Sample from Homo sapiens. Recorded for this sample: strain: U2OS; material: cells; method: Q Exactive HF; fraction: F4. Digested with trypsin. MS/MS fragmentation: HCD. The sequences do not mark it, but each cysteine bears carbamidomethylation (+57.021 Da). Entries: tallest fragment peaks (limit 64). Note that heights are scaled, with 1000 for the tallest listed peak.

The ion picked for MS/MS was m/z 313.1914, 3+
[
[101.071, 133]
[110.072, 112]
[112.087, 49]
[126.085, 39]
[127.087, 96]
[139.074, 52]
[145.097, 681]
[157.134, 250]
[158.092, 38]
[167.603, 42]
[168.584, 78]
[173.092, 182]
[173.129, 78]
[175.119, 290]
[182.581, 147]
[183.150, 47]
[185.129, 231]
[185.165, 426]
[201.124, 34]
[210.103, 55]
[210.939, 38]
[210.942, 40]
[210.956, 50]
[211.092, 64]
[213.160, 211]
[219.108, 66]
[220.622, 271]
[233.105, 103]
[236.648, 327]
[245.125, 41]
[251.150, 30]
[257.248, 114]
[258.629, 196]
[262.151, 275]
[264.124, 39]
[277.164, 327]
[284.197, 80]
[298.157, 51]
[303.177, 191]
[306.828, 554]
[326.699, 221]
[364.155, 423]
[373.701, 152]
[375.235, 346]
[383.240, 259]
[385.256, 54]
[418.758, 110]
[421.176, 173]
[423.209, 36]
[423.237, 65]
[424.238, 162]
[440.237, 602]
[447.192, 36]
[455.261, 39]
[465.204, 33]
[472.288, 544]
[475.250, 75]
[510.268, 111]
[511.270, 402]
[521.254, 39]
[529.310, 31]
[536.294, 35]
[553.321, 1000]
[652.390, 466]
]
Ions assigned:
175.119 y1
303.177 y2
440.237 y3
220.622 y3(2+)
553.321 y4
277.164 y4(2+)
652.390 y5
326.699 y5(2+)
383.240 y6(2+)
418.758 y7(2+)
173.092 b2
158.092 y1-NH3
423.209 y3-NH3
536.294 y4-NH3
145.097 a2
157.134 int. AL-CO
185.129 int. AL
185.165 int. LV-CO
213.160 int. LV
251.150 int. IH
284.197 int. ALV
101.071 imm. Q
110.072 imm. H
112.087 imm. R-NH3
Candidates: {"TALVIHQR": "99%"}
Mods: none
Monoisotopic mass: 936.5505 Da
Precursor mass error: +2.0 ppm
Backbone bonds with an ion: 7 of 7
Organism: Homo sapiens
Observed mass: 936.552 Da